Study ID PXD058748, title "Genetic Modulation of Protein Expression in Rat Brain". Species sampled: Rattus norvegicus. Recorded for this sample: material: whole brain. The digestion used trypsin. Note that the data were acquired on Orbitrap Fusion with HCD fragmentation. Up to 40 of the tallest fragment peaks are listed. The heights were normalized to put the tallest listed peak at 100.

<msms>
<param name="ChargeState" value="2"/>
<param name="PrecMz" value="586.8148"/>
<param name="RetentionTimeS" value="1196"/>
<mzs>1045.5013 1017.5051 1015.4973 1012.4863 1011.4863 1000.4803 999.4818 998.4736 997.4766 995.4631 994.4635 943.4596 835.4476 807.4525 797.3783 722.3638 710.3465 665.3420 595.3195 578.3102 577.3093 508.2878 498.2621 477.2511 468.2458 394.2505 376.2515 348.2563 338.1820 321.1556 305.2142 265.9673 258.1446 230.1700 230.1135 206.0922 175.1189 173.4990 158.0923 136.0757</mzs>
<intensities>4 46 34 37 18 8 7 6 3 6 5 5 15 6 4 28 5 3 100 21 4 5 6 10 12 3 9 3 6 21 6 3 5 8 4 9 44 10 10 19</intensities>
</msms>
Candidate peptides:
* (tmtpro)-ASDSGLYR: 99%
Mods: a TMTpro tag on the N-terminus; Molecular formula: C44[13C]7H82N12[15N]2O17; Monoisotopic mass: 1171.6158 Da; Precursor error: -0.6 ppm; Bonds covered: 7 of 7; Residues the ladder does not order: none
Peak assignments:
* 595.32 = y5
* 175.12 = y1
* 722.36 = b5
* 321.16 = y2-NH3
* 578.31 = b3
* 136.08 = Imm-Y
* 835.45 = b6
* 158.09 = y1-NH3
* 376.25 = b1
* 305.21 = tag ion
* 807.45 = a6
* 338.18 = y2
* 508.29 = y4
* 258.14 = int(SGL)
* 710.35 = y6
* 797.38 = y7
* 577.31 = y5-H2O
* 348.26 = a1
* 665.34 = b4